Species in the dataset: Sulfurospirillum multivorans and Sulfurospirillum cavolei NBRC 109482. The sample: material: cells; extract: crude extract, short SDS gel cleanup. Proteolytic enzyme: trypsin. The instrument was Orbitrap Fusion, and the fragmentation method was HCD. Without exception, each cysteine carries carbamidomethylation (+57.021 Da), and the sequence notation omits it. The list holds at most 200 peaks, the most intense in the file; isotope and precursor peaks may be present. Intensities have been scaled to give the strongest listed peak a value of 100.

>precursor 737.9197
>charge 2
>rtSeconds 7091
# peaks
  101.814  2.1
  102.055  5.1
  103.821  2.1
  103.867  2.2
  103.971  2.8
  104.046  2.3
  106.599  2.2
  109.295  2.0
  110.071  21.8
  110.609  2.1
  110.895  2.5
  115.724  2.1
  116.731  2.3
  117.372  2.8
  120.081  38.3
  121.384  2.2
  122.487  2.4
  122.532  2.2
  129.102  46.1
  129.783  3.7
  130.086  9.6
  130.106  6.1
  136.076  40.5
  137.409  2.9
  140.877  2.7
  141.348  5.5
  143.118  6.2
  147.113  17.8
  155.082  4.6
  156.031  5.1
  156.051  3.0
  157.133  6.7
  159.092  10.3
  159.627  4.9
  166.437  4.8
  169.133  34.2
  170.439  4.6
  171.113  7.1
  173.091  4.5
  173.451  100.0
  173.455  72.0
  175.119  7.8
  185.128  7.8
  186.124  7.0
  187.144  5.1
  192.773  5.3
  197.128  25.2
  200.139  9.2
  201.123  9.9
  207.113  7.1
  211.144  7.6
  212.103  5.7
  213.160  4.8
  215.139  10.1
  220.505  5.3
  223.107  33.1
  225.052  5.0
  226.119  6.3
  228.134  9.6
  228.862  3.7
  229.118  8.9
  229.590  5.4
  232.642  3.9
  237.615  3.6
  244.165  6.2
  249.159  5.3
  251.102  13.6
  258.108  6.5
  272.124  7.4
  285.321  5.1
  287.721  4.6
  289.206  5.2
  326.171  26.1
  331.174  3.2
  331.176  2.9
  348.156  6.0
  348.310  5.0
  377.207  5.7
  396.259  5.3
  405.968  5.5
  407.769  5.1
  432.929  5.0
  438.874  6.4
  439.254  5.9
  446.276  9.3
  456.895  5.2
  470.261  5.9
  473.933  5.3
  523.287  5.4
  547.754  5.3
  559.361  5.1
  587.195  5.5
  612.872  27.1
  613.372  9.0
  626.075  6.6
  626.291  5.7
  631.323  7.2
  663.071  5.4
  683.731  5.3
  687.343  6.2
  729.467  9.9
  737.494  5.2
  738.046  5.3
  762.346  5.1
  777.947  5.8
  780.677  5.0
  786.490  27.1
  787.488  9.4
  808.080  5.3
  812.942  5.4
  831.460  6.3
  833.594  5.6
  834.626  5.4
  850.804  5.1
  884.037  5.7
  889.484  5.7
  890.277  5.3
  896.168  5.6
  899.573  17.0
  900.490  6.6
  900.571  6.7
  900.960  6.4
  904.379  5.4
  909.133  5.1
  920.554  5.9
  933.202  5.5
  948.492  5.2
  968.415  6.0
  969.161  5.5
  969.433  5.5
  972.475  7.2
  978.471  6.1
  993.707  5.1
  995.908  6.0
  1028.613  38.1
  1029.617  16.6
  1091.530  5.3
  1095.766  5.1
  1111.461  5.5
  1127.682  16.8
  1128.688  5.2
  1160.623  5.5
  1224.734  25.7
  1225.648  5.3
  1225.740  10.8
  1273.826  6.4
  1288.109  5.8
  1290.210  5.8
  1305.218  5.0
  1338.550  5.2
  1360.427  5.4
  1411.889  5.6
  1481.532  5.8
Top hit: SYPVELGAVLWLK - secure
Mods: none
Calculated mass: 1473.8232 Da
Mass error: +1.1 ppm
Share of listed intensity explained: 34%
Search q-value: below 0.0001
Neutral mass: 1473.825 Da
Stretches of unproven order: S1-Y2, A8-V9, W11-L12
Ion assignments:
- 129.102: y_1-H2O+
- 136.076: Y immonium
- 1028.613: y_9+
- 223.107: a_2+
- 612.872: y_11++
- 786.490: y_7+
- 326.171: PVE internal
- 1224.734: y_11+
- 147.113: y_1+
- 899.573: y_8+
- 1127.682: y_10+
- 1029.617: y_9+ 13C
- 251.102: b_2+
- 1225.740: y_11+ 13C
- 159.092: W immonium
- 729.467: y_6+
- 130.086: y_1-NH3+
- 228.134: GAV internal
- 787.488: y_7+ 13C
- 446.276: y_3+
- 613.372: y_11++ 13C
- 900.571: y_8+ 13C
- 130.106: y_1-H2O+ 13C
- 348.156: b_3+
- 439.254: PVEL internal
- 1128.688: y_10+ 13C
- 102.055: E immonium
- 559.361: y_4+